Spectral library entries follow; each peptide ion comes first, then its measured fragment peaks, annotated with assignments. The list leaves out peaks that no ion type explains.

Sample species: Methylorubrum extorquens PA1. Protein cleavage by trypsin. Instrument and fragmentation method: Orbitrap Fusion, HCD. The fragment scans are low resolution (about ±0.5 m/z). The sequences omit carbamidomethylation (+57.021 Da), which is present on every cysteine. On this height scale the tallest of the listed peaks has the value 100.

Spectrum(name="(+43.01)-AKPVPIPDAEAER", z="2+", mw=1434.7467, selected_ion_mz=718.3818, mz_values=[174.93,225.21,226.17,243.16,340.14,394.38,439.30,499.24,519.16,575.44,597.26,661.37,709.64,787.31,788.26,861.69,997.53,998.55,1193.76,1194.67], intensity_values=[9,8,13,9,13,15,35,16,11,12,20,32,42,52,10,13,100,29,63,55], annotation=["y1+","b2-H2O+","b2-NH3+","b2+","b3+","y7++","b4+","y9++","b5-NH3+","y5+","y11++","y12++","precursor-H2O++","y7+","y7+ isotope","b8+","y9+","y9+ isotope","y11+","y11+ isotope"])
Confidence: 85%

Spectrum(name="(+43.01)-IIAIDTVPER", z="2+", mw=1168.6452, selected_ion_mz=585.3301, mz_values=[129.27,157.16,175.12,242.19,270.06,313.25,341.14,401.21,402.10,415.18,454.34,483.29,500.24,576.04,601.33,602.39,716.37,829.39,830.49,883.47,900.54,901.68,1013.62], intensity_values=[54,61,21,13,98,11,85,53,10,17,21,9,32,40,37,16,100,83,16,12,52,12,16], annotation=["a1+","b1+ or y1-H2O+","y1+","a2+","b2+","a3+","b3+","y3+","y3+ isotope","y7++","b4+","y4-NH3+","y4+","precursor-H2O++","y5+","y5+ isotope","y6+","y7+","y7+ isotope","y8-NH3+","y8+","y8+ isotope","y9+"])
Confidence: 90%